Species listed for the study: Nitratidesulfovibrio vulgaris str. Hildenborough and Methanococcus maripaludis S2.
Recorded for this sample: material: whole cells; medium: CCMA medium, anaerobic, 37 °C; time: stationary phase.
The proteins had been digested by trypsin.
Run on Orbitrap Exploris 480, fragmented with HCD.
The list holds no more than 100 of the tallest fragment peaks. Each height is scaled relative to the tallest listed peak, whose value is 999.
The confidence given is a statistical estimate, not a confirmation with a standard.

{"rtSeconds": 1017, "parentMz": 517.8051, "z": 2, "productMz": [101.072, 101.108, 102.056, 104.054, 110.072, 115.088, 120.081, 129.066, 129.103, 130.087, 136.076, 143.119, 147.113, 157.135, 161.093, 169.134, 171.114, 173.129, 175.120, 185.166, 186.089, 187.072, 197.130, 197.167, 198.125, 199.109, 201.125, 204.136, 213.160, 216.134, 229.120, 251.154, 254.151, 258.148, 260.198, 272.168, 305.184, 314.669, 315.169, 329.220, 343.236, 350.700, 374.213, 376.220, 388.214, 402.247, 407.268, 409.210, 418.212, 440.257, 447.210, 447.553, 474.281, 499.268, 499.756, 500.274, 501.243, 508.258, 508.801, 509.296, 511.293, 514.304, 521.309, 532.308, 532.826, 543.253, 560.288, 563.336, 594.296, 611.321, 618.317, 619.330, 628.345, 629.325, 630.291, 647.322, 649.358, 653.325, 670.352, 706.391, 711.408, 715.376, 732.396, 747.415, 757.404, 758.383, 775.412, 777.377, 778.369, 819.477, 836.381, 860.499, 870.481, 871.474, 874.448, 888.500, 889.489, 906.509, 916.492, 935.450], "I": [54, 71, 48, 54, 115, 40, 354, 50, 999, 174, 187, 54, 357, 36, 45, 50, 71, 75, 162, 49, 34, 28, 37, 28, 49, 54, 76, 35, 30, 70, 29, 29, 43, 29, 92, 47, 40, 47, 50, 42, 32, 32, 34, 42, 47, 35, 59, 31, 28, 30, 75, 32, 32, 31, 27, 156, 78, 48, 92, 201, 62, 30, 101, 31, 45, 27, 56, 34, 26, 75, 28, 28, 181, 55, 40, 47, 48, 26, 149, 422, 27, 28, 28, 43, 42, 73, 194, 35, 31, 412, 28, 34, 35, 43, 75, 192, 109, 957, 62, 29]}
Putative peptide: KSLGQNFLK
Est. probability: 0.99
Theoretical neutral mass: 1033.5920 Da; Error: +3.5 ppm; Intensity explained: 66%; Cleavages seen: 7 of 8; From protein: Ribosomal RNA small subunit methyltransferase A (rsmA, Q72B41); Position in protein: 7-15; Protein's organism: Nitratidesulfovibrio vulgaris; Neutral mass: 1033.596 Da
Peak annotations:
* 101.07 = immonium Q
* 101.11 = a(1)
* 120.08 = immonium F
* 129.10 = y(1)-18
* 130.09 = y(1)-17
* 143.12 = LG-28 internal
* 147.11 = y(1)
* 171.11 = LG internal
* 173.13 = SL-28 internal
* 186.09 = GQ internal
* 198.13 = b(2)-18
* 199.11 = b(2)-17
* 201.13 = SL internal
* 216.13 = b(2)
* 258.15 = SLG internal
* 260.20 = y(2)
* 329.22 = b(3)
* 388.21 = b(7)^2
* 407.27 = y(3)
* 508.80 = precursor-18^2
* 509.30 = precursor-17^2
* 514.30 = b(5)
* 521.31 = y(4)
* 611.32 = b(6)-17
* 628.35 = b(6)
* 706.39 = y(6)
* 747.42 = a(7)
* 757.40 = b(7)-18
* 758.38 = b(7)-17
* 775.41 = b(7)
* 819.48 = y(7)
* 860.50 = a(8)
* 870.48 = b(8)-18
* 871.47 = b(8)-17
* 888.50 = b(8)
* 889.49 = y(8)-17
* 906.51 = y(8)